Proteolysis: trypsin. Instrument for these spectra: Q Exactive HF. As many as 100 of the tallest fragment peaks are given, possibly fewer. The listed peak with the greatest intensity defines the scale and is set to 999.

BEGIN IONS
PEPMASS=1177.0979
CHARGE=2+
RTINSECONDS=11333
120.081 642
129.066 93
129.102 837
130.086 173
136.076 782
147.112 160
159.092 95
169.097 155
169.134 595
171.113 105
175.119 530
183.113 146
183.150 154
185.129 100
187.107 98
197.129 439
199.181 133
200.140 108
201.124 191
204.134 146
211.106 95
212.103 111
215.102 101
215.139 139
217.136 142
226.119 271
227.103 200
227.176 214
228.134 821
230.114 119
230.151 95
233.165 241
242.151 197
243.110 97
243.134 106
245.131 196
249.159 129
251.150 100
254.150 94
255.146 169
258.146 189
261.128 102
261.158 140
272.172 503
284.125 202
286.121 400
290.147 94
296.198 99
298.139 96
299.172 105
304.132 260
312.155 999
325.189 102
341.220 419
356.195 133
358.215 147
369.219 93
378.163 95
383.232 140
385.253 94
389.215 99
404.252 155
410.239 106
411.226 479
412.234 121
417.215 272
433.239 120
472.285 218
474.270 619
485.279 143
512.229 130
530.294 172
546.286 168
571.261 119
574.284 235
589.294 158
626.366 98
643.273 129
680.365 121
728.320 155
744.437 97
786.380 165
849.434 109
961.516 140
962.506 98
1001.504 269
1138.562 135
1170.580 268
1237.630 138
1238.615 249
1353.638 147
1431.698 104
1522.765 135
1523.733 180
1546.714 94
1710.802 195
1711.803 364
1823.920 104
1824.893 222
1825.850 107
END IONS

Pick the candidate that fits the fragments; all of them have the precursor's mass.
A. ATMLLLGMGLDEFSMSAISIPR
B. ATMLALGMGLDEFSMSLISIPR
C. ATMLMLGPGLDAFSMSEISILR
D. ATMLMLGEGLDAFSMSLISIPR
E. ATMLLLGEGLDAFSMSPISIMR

Chosen: A (ATMLLLGMGLDEFSMSAISIPR). b and y ions with a match: 12 for A, 6 for B, 3 for C, 6 for D and 6 for E.

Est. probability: 99%
Assigned peaks:
  120.081 immonium F
  175.119 y1
  272.172 y2
  286.121 b3-H2O
  1711.803 y16 isotope
  417.215 b4
  304.132 b3
  472.285 y4
  1710.802 y16
  530.294 b5
  255.146 y2-NH3
  961.516 y9
  1237.630 y11
  1522.765 y14
  1823.920 y17
  385.253 y3